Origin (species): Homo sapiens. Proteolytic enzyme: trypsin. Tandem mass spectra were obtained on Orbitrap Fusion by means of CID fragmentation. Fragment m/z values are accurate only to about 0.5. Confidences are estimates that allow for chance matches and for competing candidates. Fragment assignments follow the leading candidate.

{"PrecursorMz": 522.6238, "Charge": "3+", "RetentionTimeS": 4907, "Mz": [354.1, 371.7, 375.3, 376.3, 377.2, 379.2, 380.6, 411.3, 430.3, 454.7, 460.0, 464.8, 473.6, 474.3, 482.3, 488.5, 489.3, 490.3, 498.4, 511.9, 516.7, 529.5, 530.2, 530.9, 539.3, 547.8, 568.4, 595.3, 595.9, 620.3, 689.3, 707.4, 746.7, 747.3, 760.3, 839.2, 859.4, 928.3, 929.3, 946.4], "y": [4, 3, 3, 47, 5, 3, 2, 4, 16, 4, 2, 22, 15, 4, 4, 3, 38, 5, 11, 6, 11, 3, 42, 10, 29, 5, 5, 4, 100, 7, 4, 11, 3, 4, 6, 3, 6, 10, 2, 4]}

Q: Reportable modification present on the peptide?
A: Yes, specifically a TMT 6/10/11-plex tag on the N-terminus and a TMT 6/10/11-plex tag on K10.

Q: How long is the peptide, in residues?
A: Peptide length = 10 residues.

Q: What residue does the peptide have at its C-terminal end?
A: Lysine, K.

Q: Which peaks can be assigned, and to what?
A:
mz,ion
376.3,y1 +K[+229.1629]
489.3,y2 +L
620.3,y3 +M
707.4,y4 +S
689.3,b4
760.3,b5 +A
859.4,b6 +V
946.4,b7 +S
473.6,b7^2+
539.3,b8^2+ +M
595.9,b9^2+ +L
371.7,b5-H2O^2+
928.3,b7-H2O
464.8,b7-H2O^2+
530.2,b8-H2O^2+
430.3,b6^2+ or y6-H2O^2+
516.7,precursor-H2O^3+
377.2,y1 iso1
490.3,y2 iso1
929.3,b7-H2O iso1

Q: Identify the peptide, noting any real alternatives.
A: [+229.1629]-DEQSAVSMLK[+229.1629], 0.99

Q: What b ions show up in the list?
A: b4, b5, b6, b7, b8 and b9.

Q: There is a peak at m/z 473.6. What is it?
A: m/z 473.6 corresponds to b7^2+, i.e. the first 7 residues (DEQSAVS), charge 2+.